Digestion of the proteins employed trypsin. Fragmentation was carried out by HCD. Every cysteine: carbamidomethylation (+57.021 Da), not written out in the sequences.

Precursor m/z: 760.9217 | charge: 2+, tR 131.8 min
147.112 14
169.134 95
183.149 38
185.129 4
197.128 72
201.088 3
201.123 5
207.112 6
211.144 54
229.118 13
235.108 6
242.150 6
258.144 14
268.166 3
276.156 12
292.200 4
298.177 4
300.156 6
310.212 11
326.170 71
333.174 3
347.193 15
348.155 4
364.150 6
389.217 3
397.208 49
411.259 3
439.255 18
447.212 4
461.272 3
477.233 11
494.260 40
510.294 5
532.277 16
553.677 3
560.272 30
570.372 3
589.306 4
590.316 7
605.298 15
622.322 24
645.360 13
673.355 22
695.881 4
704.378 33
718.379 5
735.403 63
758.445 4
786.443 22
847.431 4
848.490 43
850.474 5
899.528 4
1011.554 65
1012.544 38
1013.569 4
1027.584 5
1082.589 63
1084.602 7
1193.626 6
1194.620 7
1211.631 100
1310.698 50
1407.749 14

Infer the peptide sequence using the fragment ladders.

The neutral mass of the precursor (m/z 760.9217, 2+) is 1519.829 Da.

y series from the C-terminal end, starting value H2O + H+ (19.018):
y1 147.112: +128.094 = K
y2 276.156: +129.044 = E
y3 347.193: +71.037 = A
y4 494.260: +147.067 = F
y5 622.322: +128.062 = Q
y6 735.403: +113.081 = L/I
y7 848.490: +113.087 = L/I
y8 1011.554: +163.064 = Y
y9 1082.589: +71.035 = A
y10 1211.631: +129.042 = E
y11 1310.698: +99.067 = V
y12 1407.749: +97.051 = P
Gap between the last y ion and the whole peptide (MH+): 113.09 = L/I

b ladder, read from the N-terminal end, beginning with a proton (1.007):
b2 211.144: +210.137 = possibly L/I + P (order not shown)
b3 310.212: +99.068 = V
b4 439.255: +129.043 = E
b5 510.294: +71.039 = A
b6 673.355: +163.061 = Y
b7 786.443: +113.088 = L/I
b8 899.528: +113.085 = L/I
b9 1027.584: +128.056 = Q

The peptide in the match is IPVEAYILQFAEK, at 1519.829 Da by calculation. The mass differences alone cannot distinguish L from I.

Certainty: secure
Peaks accounted for: y1 147.112; int(PV-28) 169.134; a2 183.149; int(PV) 197.128; int(EA) 201.088; int(VE-28) 201.123; int(AY-28) 207.112; b2 211.144; int(VE) 229.118; int(AY) 235.108; int(LQ) 242.150; y2-18 258.144; y2 276.156; b3-18 292.200; int(VEA) 300.156; b3 310.212; int(PVE) 326.170; y3 347.193; int(FAE) 348.155; int(EAY) 364.150; int(LQF) 389.217; int(PVEA) 397.208; a4 411.259; b4 439.255; y4-17 477.233; y4 494.260; b5 510.294; int(PVEAY) 560.272; y5-17 605.298; y5 622.322; a6 645.360; b6 673.355; y12(2+) 704.378; y6-17 718.379; y6 735.403; a7 758.445; b7 786.443; y7 848.490; b8 899.528; y8 1011.554; b9 1027.584; y9 1082.589; y10-18 1193.626; y10-18 isotope 1194.620; y10 1211.631; y11 1310.698; y12 1407.749